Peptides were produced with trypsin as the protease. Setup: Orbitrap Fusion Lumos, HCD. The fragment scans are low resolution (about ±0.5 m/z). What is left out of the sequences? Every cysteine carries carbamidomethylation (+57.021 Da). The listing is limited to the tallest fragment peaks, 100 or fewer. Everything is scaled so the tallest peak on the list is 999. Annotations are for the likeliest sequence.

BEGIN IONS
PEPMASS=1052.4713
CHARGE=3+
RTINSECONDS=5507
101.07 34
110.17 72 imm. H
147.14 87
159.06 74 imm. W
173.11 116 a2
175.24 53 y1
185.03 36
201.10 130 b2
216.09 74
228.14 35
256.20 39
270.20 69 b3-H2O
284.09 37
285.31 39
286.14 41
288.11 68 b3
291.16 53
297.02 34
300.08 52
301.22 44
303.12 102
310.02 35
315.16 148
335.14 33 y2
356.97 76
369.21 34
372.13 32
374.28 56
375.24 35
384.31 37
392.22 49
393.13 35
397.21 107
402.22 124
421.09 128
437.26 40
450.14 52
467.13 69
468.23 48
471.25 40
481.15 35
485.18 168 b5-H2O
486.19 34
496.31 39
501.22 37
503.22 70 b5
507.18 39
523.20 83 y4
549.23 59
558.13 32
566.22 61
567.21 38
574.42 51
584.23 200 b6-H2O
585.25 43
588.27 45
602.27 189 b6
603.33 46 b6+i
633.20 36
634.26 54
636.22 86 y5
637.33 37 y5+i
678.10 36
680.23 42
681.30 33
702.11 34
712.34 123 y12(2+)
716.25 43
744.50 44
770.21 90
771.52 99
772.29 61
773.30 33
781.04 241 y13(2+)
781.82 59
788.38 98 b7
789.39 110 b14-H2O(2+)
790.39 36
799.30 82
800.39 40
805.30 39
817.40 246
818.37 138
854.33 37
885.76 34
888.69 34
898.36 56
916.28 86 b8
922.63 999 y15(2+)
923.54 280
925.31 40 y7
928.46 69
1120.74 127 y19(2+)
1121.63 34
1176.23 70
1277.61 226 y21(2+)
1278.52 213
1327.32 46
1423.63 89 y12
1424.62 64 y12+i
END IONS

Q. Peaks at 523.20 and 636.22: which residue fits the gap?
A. The step is 113.02; leucine or isoleucine (L/I) has residue mass 113.08 and matches it.

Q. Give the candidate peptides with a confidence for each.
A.
1. SLSSQVWQPSPDPWHPGEQSCELSTCR: 0.99

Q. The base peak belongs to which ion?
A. m/z 922.63 is labelled y15(2+), which refers to the last 15 residues (PWHPGEQSCELSTCR), charge 2+.

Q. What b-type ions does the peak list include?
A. b2, b3, b5, b6, b7 and b8.

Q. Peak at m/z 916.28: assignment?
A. Ion: b8. m/z: 916.28. Corresponds to the first 8 residues (SLSSQVWQ), charge 1+.